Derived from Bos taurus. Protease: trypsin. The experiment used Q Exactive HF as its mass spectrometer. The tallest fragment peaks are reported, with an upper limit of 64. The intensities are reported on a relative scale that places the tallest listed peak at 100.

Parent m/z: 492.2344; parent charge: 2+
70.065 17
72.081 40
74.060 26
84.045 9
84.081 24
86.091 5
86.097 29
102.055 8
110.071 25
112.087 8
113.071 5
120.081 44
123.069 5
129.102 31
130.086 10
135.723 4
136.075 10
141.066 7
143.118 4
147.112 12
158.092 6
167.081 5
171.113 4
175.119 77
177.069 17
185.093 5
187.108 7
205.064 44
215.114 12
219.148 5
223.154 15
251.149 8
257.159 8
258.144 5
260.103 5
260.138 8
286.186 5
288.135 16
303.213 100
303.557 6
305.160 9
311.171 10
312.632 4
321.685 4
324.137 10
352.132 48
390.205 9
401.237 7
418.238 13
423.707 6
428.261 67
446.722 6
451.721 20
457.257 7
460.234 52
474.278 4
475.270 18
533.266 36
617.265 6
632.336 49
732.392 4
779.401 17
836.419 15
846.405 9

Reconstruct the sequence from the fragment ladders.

The precursor at m/z 492.2344, charge 2+, has a neutral mass of 982.454 Da.

y-ion ladder, read starting at the C-terminus, from H2O plus a proton (19.018):
y1 175.119: +156.101 = R
y2 303.213: +128.094 = K
y3 418.238: +115.025 = D
y4 533.266: +115.028 = D
y5 632.336: +99.070 = V
y6 779.401: +147.065 = F
y7 836.419: +57.018 = G
The whole peptide (MH+) lies 147.04 above the last y ion, matching M(+15.99)

Start at 1.007 (a proton) and follow the b series from the N-terminus:
b2 205.064: +204.057 = a gap that fits G + M(+15.99) (order open)
b3 352.132: +147.068 = F

This spectrum was matched to M[Oxidation]GFVDDKR, which has a computed mass of 982.454 Da.

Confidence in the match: 99%
Annotation: y2 303.213 | y1 175.119 | precursor-CH4SO(2+) 460.234 | y5 632.336 | b3 352.132 | b2 205.064 | imm(F) 120.081 | imm(V) 72.081 | y4 533.266 | imm(K-NH3) 84.081 | y6 779.401 | a2 177.069 | b3-CH4SO 288.135 | y7 836.419 | y3 418.238 | a3 324.137 | y6(2+) 390.205 | imm(R-NH3) 112.087 | b2-CH4SO 141.066 | y1-NH3 158.092 | y2-NH3 286.186